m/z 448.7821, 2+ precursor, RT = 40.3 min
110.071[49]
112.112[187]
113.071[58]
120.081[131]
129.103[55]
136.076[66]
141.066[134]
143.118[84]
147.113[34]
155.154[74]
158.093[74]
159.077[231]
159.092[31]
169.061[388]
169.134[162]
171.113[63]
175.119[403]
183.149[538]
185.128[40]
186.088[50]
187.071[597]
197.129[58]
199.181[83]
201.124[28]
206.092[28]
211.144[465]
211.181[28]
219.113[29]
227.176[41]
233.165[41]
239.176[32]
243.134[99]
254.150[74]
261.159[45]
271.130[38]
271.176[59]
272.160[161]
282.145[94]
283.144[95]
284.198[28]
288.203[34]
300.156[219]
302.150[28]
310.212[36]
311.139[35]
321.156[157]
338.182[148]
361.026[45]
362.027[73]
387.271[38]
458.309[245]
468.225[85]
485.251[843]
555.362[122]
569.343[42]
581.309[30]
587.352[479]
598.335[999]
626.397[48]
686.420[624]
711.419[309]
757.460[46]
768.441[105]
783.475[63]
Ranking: {"(+26)-LAVEAVLR": 0.80}
Precursor neutral mass: 895.550 Da
Assigned peaks:
110.071[49] ?
112.112[187] a1
113.071[58] ?
120.081[131] ?
129.103[55] ?
136.076[66] ?
141.066[134] ?
143.118[84] ?
147.113[34] ?
155.154[74] ?
158.093[74] y1-NH3
159.077[231] ?
159.092[31] ?
169.061[388] ?
169.134[162] ?
171.113[63] ?
175.119[403] y1
183.149[538] a2
185.128[40] ?
186.088[50] ?
187.071[597] ?
197.129[58] ?
199.181[83] ?
201.124[28] ?
206.092[28] ?
211.144[465] b2
211.181[28] ?
219.113[29] ?
227.176[41] ?
233.165[41] ?
239.176[32] ?
243.134[99] ?
254.150[74] ?
261.159[45] ?
271.130[38] ?
271.176[59] y2-NH3
272.160[161] ?
282.145[94] AVE-H2O internal
283.144[95] ?
284.198[28] AVL internal
288.203[34] y2
300.156[219] AVE internal
302.150[28] ?
310.212[36] b3
311.139[35] ?
321.156[157] ?
338.182[148] ?
361.026[45] ?
362.027[73] ?
387.271[38] y3
458.309[245] y4
468.225[85] ?
485.251[843] ?
555.362[122] ?
569.343[42] y5-H2O
581.309[30] ?
587.352[479] y5
598.335[999] ?
626.397[48] ?
686.420[624] y6
711.419[309] ?
757.460[46] y7
768.441[105] ?
783.475[63] ?

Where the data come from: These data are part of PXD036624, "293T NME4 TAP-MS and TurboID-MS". Sample: Homo sapiens. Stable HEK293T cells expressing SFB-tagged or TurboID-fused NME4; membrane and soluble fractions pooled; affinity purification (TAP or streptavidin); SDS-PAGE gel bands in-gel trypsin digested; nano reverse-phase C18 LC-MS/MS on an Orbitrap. Conditions of this sample: strain: HEK293T; material: cells; treatment: bait: NME4. The peptides come from proteins digested with trypsin. For these measurements the instrument was Q Exactive HF and fragmentation was done by HCD.